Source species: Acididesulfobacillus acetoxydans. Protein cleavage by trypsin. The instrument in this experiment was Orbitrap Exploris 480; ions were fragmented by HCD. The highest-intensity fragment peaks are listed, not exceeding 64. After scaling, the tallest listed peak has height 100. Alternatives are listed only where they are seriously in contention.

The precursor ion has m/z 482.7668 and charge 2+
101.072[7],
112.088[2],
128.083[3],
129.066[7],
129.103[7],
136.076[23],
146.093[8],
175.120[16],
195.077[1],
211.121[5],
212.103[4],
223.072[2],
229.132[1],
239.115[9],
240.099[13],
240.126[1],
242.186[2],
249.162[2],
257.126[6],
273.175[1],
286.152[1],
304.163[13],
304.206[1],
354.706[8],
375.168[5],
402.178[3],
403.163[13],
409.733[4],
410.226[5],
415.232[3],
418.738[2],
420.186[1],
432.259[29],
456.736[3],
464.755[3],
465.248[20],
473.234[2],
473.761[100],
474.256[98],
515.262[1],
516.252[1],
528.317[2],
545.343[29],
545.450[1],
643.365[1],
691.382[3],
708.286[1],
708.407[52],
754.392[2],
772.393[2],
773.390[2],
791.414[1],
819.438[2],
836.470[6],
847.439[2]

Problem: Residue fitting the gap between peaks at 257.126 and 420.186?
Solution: Subtraction gives 163.060, which matches the residue mass of tyrosine (Y) (163.063).

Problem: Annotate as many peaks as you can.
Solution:
y_1 +R: 175.120
y_2 +E: 304.163
y_3 +K: 432.259
y_4 +L: 545.343
y_4^2+: 273.175
y_5 +Y: 708.407
y_5^2+: 354.706
y_6 +Q: 836.470
y_6^2+: 418.738
b_2 +QQ: 257.126
b_3 +Y: 420.186
y_2-H2O: 286.152
y_3-NH3: 415.232
y_4-NH3: 528.317
y_5-NH3: 691.382
y_6-NH3: 819.438
y_6-H2O^2+: 409.733
y_6-NH3^2+: 410.226
b_2-H2O: 239.115
b_2-NH3: 240.099
b_3-H2O: 402.178
b_3-NH3: 403.163
b_4-H2O: 515.262
b_4-NH3: 516.252
b_5-H2O: 643.365
b_6-NH3: 773.390
a_1: 101.072
a_2: 229.132
p-H2O^2+: 473.761
p-NH3^2+: 474.256
int. LK: 242.186
imm(R-NH3): 112.088
imm(Y): 136.076

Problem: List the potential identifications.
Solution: QQYLKER
Reliability: 99%

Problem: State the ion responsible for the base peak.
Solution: At m/z 473.761: p-H2O^2+, corresponding to the whole peptide after loss of water.

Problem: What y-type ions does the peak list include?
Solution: y1, y2, y3, y4, y5 and y6.

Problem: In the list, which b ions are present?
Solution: b2 and b3.

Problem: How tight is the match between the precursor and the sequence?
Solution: That is an error of +5.5 ppm, since the calculated m/z is 482.7642.